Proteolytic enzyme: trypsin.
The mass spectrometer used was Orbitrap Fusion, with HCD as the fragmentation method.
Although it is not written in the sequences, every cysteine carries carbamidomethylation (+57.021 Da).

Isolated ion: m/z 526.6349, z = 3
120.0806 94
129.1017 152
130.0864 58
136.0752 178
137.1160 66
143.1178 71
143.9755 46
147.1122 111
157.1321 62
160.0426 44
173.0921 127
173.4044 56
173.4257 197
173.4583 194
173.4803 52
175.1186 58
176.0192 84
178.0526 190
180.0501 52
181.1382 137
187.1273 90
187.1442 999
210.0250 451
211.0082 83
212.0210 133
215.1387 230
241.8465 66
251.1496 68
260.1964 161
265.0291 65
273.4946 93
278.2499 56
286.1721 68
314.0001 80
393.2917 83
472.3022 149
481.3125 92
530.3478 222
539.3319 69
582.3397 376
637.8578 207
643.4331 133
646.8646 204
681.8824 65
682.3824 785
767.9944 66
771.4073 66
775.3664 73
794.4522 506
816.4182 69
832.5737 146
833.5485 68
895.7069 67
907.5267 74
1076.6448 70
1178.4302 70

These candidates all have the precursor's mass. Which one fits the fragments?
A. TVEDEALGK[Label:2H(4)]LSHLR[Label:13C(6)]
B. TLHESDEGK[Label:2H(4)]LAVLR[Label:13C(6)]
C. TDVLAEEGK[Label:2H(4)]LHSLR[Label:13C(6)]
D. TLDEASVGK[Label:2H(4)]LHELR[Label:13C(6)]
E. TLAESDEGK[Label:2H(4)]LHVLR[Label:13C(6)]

E. The matched b and y ions number 1 for A, 4 for B, 1 for C, 4 for D and 12 for E.

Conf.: 99%
Peak identities: 181.1382 [y1] | 187.1442 [a2] | 215.1387 [b2] | 251.1496 [int LH] | 286.1721 [b3] | 393.2917 [y3] | 472.3022 [y8-H2O^2] | 481.3125 [y8^2] | 530.3478 [y4] | 582.3397 [y10^2] | 637.8578 [y11-H2O^2] | 643.4331 [y5] | 646.8646 [y11^2] | 682.3824 [y12^2] | 832.5737 [y7] | 1076.6448 [y9]